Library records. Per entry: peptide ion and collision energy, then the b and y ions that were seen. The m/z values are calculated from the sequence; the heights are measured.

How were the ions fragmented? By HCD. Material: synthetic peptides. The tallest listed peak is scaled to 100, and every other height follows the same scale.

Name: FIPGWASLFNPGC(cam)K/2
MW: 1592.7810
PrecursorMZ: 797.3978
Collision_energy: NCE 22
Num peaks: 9
261.1598 3 b2
461.2177 2 y4
575.2606 1 y5
601.3133 1 b5
667.3215 100 y12^2
722.3290 2 y6
922.4451 3 y8
993.4822 3 y9
1333.6357 6 y12

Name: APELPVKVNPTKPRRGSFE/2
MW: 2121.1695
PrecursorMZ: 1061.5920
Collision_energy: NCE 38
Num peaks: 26
148.0604 1 y1
169.0972 46 b2
298.1397 100 b3
411.2238 17 b4
508.2766 5 b5
587.8200 3 y10^2
595.2834 11 y5
607.3450 5 b6
644.8415 2 y11^2
735.4399 4 b7
758.4232 9 y13^2
834.5084 7 b8
856.4838 42 y15^2
913.0258 27 y16^2
948.5513 5 b9
976.5323 4 y8
977.5471 5 y17^2
988.0654 4 b18^2
1026.0735 8 y18^2
1045.6040 6 b10
1174.6327 17 y10
1288.6757 10 y11
1387.7440 10 y12
1515.8390 4 y13
1614.9075 3 y14
1711.9602 13 y15

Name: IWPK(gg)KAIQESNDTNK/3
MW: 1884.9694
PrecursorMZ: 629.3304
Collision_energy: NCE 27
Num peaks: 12
147.1128 1 y1
261.1557 1 y2
300.1707 14 b2
362.2034 2 y3
678.3053 2 y6
745.3839 2 y12^2
793.9103 100 y13^2
807.3479 3 y7
886.9500 3 y14^2
935.4065 2 y8
1119.5277 1 y10
1247.6227 2 y11

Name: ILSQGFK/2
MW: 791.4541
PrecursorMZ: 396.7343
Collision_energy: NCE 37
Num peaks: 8
147.1128 52 y1
227.1754 10 b2
240.1343 7 y4^2
294.1812 36 y2
351.2027 77 y3
479.2613 14 y4
566.2933 100 y5
679.3774 47 y6

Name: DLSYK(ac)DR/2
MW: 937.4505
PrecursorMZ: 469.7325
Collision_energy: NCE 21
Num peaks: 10
175.1190 3 y1
229.1183 33 b2
290.1459 5 y2
312.1610 4 y4^2
316.1503 10 b3
355.6770 20 y5^2
412.2191 3 y6^2
460.2514 21 y3
623.3148 24 y4
710.3468 100 y5

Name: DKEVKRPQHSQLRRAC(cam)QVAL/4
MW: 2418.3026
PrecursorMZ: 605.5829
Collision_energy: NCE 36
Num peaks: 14
132.1019 5 y1
203.1390 5 y2
244.1292 10 b2
373.1718 8 b3
378.7218 1 b6^2
472.2402 2 b4
555.2985 2 y14^3
607.3322 6 y15^3
650.0305 20 y16^3
651.3589 2 y11^2
683.0533 45 y17^3
726.0675 100 y18^3
763.4100 2 b19^3
832.4441 5 y14^2

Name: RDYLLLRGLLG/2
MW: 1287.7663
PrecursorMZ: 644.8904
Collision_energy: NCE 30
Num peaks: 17
189.1234 34 y2
272.1353 100 b2
387.7291 5 b6^2
435.1987 7 b3
465.7796 65 b7^2
494.2903 13 b8^2
515.3300 10 y5
548.2827 6 b4
550.8324 24 b9^2
607.3744 70 b10^2
628.4141 12 y6
661.3668 25 b5
741.4981 16 y7
774.4509 22 b6
854.5822 11 y8
1017.6455 66 y9
1132.6725 30 y10

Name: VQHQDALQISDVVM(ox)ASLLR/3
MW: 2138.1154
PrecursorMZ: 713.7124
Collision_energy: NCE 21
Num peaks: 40
175.1190 20 y1
228.1343 3 b2
288.2030 24 y2
353.6995 8 y6^2
396.7036 5 b7^2
401.2871 27 y3
403.2336 35 y7^2
452.7679 12 y8^2
460.7329 72 b8^2
488.3191 33 y4
510.2813 6 y9^2
517.2749 63 b9^2
553.7974 20 y10^2
559.3562 43 y5
560.7909 36 b10^2
610.3394 18 y11^2
618.3044 99 b11^2
667.8386 84 b12^2
674.3687 8 y12^2
679.3158 10 b6
706.3916 82 y6
717.3728 34 b13^2
730.9107 4 y13^2
790.8905 29 b14^2
792.3999 24 b7
805.4600 100 y7
826.4091 25 b15^2
869.9250 20 b16^2
904.5284 24 y8
920.4584 57 b8
926.4671 9 b17^2
983.0092 12 b18^2
1019.5554 44 y9
1033.5425 21 b9
1106.5874 79 y10
1120.5746 6 b10
1219.6715 25 y11
1235.6014 15 b11
1334.6699 11 b12
1433.7383 6 b13

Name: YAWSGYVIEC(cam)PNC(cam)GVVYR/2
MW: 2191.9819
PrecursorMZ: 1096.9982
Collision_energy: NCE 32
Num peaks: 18
175.1190 17 y1
235.1077 11 b2
338.1823 13 y2
421.1870 10 b3
437.2507 18 y3
565.2405 11 b5
593.3406 6 y5
728.3038 17 b6
753.3712 5 y6
827.3723 9 b7
964.4669 73 y8
1124.4976 73 y9
1253.5402 87 y10
1366.6243 100 y11
1465.6926 63 y12
1628.7560 13 y13
1685.7775 19 y14
1772.8094 19 y15